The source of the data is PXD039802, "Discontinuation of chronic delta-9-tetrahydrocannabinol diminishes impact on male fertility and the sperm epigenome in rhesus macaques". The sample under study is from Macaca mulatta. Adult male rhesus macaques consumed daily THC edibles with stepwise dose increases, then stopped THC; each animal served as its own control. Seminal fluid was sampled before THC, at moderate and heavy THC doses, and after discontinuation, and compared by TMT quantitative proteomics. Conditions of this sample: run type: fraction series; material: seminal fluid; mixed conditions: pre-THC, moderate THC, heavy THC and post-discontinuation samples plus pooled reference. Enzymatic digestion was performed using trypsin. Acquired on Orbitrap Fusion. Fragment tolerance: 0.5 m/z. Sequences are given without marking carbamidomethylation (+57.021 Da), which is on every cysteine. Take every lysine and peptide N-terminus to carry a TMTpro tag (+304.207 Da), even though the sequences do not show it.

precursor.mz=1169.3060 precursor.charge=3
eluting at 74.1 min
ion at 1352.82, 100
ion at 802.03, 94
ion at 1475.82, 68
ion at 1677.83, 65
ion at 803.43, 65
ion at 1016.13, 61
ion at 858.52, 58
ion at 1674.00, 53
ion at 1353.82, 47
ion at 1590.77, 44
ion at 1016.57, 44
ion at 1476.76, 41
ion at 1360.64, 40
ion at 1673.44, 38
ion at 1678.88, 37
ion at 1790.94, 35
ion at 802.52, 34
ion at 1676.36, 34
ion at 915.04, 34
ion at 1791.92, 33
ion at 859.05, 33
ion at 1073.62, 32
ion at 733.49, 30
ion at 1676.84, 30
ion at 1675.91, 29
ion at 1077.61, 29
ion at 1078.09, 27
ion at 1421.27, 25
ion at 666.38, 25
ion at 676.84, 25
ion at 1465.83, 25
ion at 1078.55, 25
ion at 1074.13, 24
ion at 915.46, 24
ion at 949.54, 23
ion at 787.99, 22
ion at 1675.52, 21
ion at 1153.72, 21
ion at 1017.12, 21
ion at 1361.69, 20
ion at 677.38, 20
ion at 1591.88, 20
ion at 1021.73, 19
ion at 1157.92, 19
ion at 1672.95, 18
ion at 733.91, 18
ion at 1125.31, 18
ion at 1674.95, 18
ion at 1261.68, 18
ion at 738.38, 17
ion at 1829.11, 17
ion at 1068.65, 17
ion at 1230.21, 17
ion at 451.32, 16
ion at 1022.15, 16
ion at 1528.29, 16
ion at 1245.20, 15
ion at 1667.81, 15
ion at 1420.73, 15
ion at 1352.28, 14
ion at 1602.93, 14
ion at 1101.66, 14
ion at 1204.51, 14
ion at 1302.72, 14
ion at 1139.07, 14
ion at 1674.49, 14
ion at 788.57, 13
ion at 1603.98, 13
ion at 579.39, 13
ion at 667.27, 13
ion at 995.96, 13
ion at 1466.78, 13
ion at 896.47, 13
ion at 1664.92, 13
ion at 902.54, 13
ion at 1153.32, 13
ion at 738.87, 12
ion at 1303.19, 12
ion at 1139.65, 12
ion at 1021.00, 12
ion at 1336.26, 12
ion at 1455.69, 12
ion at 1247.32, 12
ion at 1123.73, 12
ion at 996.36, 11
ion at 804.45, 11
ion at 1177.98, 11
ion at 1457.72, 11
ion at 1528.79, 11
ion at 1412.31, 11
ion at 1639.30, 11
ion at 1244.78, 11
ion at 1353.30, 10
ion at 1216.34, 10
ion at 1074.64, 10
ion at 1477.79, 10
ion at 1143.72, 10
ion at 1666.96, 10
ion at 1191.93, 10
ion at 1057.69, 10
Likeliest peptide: KLQCVDLHIISN[Deamidated]DVCAQVHSQK (0.99)
Calculated mass: 3504.9003 Da; Bond coverage: 15 of 21; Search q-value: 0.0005
Marked peaks:
y(1): 451.32
y(2): 579.39
y(3): 666.38
y(3) iso1: 667.27
b(7)^2: 733.49
y(10)^2: 738.38
b(8)^2: 802.03
y(4): 803.43
y(4) iso1: 804.45
b(9)^2: 858.52
y(5): 902.54
b(10)^2: 915.04
b(11)-18^2: 949.54
b(12)^2: 1016.13
y(15)^2: 1021.00
b(13)^2: 1073.62
y(16)^2: 1077.61
y(7): 1101.66
y(8): 1261.68
b(17)^2: 1302.72
b(18)^2: 1352.28
b(6): 1352.82
y(9): 1360.64
y(9) iso1: 1361.69
b(19)^2: 1420.73
y(10)-18: 1457.72
b(7): 1465.83
b(7) iso1: 1466.78
y(10): 1475.82
y(10) iso1: 1476.76
b(21)^2: 1528.29
y(11): 1590.77
y(11) iso1: 1591.88
b(8): 1602.93
b(8) iso1: 1603.98
y(12): 1677.83
y(12) iso1: 1678.88
y(13): 1790.94
y(13) iso1: 1791.92
b(10): 1829.11